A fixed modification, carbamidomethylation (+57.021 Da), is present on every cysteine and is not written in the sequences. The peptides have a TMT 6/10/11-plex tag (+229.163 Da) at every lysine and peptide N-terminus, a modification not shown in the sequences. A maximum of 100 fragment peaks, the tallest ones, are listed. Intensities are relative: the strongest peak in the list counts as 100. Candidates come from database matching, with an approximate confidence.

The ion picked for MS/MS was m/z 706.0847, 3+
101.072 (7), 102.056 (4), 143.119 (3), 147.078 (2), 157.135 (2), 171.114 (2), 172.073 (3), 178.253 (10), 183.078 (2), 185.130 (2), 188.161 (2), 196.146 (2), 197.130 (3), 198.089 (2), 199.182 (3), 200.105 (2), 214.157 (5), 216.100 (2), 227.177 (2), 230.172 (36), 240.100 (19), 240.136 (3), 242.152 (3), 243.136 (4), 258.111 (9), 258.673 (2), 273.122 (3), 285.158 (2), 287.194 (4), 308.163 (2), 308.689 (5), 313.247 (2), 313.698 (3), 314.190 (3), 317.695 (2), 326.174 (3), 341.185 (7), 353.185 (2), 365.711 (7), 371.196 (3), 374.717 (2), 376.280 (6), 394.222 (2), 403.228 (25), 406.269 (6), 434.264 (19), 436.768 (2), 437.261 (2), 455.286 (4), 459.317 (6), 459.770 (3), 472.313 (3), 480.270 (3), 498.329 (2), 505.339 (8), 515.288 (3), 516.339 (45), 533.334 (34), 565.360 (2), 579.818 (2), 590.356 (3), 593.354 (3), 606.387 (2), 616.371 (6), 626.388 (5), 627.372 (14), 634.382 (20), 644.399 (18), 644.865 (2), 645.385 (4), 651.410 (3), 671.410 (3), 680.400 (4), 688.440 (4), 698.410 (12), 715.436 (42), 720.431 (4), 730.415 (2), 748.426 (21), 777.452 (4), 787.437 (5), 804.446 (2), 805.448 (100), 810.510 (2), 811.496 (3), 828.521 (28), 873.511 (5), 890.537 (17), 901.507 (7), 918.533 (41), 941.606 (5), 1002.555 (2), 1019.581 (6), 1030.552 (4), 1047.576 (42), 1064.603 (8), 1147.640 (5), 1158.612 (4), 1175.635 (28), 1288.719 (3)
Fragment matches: 376.280 y1 | 459.317 y2 | 516.339 y3 | 258.673 y3++ | 644.399 y4 | 715.436 y5 | 828.521 y6 | 941.606 y7 | 287.194 b1 | 434.264 b2 | 533.334 b3 | 634.382 b4 | 748.426 b5 | 805.448 b6 | 918.533 b7 | 1047.576 b8 | 1175.635 b9 | 1288.719 b10 | 498.329 y3-H2O | 626.388 y4-H2O | 627.372 y4-NH3 | 313.698 y4-H2O++ | 314.190 y4-NH3++ | 698.410 y5-NH3 | 810.510 y6-H2O | 811.496 y6-NH3 | 616.371 b4-H2O | 730.415 b5-H2O | 787.437 b6-H2O | 901.507 b7-NH3 | 1030.552 b8-NH3 | 1158.612 b9-NH3 | 406.269 a2 | 505.339 a3 | 606.387 a4 | 720.431 a5 | 777.452 a6 | 890.537 a7 | 1019.581 a8 | 1147.640 a9 | 143.119 internal GL-CO | 157.135 internal IA-CO | 171.114 internal GL | 172.073 internal NG | 185.130 internal IA | 198.089 internal TN-H2O | 199.182 internal II-CO | 200.105 internal AQ | 214.157 internal QI-CO | 216.100 internal TN | 227.177 internal II | 240.100 internal EQ-H2O | 242.152 internal QI | 243.136 internal LE | 258.111 internal EQ | 273.122 internal TNG | 285.158 internal NGL | 353.185 internal LEQ-H2O | 371.196 internal LEQ | 101.072 Imm-Q | 102.056 Imm-E | 230.172 intact tag
Putative peptide: GFVTNGLEQIIAQGT(-18.01)K, high, 90%
Modifications: dehydration on T15
Elemental formula: C90[13C]8H160N22[15N]2O27
Explained intensity: 83%
Bond coverage: 15 of 15

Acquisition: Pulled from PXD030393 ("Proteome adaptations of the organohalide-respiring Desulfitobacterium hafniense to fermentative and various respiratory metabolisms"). The sample comes from Desulfitobacterium hafniense DCB-2. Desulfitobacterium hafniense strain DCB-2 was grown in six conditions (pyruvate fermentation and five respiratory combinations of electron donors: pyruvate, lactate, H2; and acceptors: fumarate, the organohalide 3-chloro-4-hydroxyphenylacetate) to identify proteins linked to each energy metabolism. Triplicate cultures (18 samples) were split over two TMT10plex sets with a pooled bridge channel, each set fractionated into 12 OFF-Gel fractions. The digestion used trypsin. Spectra from Orbitrap Fusion Lumos, fragmentation method HCD.